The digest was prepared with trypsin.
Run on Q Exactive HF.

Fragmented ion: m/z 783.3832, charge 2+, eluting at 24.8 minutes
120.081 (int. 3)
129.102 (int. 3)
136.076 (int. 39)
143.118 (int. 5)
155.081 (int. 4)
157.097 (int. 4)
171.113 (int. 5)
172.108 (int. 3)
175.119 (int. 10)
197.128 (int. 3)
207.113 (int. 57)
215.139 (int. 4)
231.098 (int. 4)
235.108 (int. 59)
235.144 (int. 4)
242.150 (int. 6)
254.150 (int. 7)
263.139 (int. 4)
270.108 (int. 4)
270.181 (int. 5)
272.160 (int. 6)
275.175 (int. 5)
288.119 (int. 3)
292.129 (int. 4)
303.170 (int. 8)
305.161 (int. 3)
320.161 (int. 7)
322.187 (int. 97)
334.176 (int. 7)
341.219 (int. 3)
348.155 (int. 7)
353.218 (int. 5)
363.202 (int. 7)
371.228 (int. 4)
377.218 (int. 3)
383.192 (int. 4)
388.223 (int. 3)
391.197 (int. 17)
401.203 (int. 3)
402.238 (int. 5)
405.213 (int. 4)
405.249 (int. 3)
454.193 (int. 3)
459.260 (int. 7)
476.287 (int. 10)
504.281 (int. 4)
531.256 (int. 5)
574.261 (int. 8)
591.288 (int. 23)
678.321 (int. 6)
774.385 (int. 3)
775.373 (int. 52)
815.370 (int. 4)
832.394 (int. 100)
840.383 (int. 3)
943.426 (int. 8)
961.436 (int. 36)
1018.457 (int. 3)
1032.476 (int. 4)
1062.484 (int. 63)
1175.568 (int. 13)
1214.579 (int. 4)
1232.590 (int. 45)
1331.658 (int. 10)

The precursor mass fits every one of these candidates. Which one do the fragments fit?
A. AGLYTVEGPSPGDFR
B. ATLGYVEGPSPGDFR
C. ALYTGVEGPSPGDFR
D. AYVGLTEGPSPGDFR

Answer D: AYVGLTEGPSPGDFR. b and y ions that find a matching peak: 9 for A, 7 for B, 7 for C and 15 for D.

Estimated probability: 99%
Peak identities: {"y1": 175.119, "y2": 322.187, "y5": 591.288, "y6": 678.321, "y7": 775.373, "y8": 832.394, "y9": 961.436, "y10": 1062.484, "y11": 1175.568, "y12": 1232.590, "y13": 1331.658, "b2": 235.108, "b3": 334.176, "b4": 391.197, "b5": 504.281, "y2-NH3": 305.161, "y5-NH3": 574.261, "y8-NH3": 815.370, "y9-H2O": 943.426, "y12-H2O": 1214.579, "a2": 207.113, "a4": 363.202, "a5": 476.287, "internal-VG-CO": 129.102, "internal-GL-CO": 143.118, "internal-GP": 155.081, "internal-VG": 157.097, "internal-GL": 171.113, "internal-LT-H2O": 197.128, "internal-LT": 215.139, "internal-TE": 231.098, "internal-YV-CO": 235.144, "internal-GLT-H2O": 254.150, "internal-YV": 263.139, "internal-PGD": 270.108, "internal-VGL": 270.181, "internal-GLT": 272.160, "internal-TEG": 288.119, "internal-YVG": 320.161, "internal-VGLT": 371.228, "internal-GLTE": 401.203, "internal-PSPGD": 454.193, "imm(F)": 120.081, "imm(Y)": 136.076}